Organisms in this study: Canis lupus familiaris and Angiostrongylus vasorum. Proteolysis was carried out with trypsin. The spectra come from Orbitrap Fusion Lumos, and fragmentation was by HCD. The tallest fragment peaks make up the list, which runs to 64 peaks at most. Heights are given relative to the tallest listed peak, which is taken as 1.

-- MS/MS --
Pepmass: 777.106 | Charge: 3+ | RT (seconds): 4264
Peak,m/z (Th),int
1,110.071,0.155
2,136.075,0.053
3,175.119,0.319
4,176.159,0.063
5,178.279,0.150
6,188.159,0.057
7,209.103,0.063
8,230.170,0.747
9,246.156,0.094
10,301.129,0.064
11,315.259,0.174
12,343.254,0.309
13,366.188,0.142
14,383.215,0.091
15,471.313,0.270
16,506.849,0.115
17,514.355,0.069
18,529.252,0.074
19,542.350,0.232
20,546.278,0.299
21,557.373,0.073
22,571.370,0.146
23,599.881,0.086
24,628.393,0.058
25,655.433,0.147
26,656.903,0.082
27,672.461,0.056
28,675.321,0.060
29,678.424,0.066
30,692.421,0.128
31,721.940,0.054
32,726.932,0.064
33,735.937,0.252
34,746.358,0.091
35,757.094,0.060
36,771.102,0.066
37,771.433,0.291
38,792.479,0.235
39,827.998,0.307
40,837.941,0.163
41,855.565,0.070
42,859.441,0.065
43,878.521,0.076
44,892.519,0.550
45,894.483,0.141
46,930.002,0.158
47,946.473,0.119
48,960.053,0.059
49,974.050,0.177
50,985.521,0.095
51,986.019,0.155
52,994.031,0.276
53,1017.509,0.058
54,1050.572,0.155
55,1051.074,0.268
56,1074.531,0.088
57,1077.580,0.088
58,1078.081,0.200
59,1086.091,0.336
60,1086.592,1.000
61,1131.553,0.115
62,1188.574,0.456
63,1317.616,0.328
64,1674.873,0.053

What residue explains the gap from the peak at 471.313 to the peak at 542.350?
The difference is 71.037, which corresponds to alanine (A), residue mass 71.037.

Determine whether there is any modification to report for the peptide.
Yes. On the peptide: a TMT 6/10/11-plex tag on the N-terminus and a TMT 6/10/11-plex tag on K5.

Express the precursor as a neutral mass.
Mass (neutral) 2328.296 Da, computed as (m/z − 1.00728) × 3.

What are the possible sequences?
(tmt)-LQALK(tmt)EGGGASLAEYHAR (almost certain)

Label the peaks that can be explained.
175.119 -> y1 | 246.156 -> y2 | 383.215 -> y3 | 546.278 -> y4 | 675.321 -> y5 | 746.358 -> y6 | 859.441 -> y7 | 946.473 -> y8 | 1017.509 -> y9 | 1074.531 -> y10 | 1131.553 -> y11 | 1188.574 -> y12 | 1317.616 -> y13 | 1674.873 -> y14 | 837.941 -> y14^2+ | 894.483 -> y15^2+ | 930.002 -> y16^2+ | 994.031 -> y17^2+ | 343.254 -> b1 | 471.313 -> b2 | 542.350 -> b3 | 655.433 -> b4 | 506.849 -> b5^2+ | 571.370 -> b6^2+ | 599.881 -> b7^2+ | 628.393 -> b8^2+ | 656.903 -> b9^2+ | 692.421 -> b10^2+ | 735.937 -> b11^2+ | 792.479 -> b12^2+ | 827.998 -> b13^2+ | 892.519 -> b14^2+ | 974.050 -> b15^2+ | 366.188 -> y3-NH3 | 529.252 -> y4-NH3 | 985.521 -> y17-NH3^2+ | 726.932 -> b11-H2O^2+ | 315.259 -> a1 | 514.355 -> a3 | 771.102 -> p-H2O^3+ | 771.433 -> p-NH3^3+ | 209.103 -> internal HA | 301.129 -> internal YH | 110.071 -> Imm-H | 136.075 -> Imm-Y | 230.170 -> whole tag | 986.019 -> y17-NH3^2+ iso1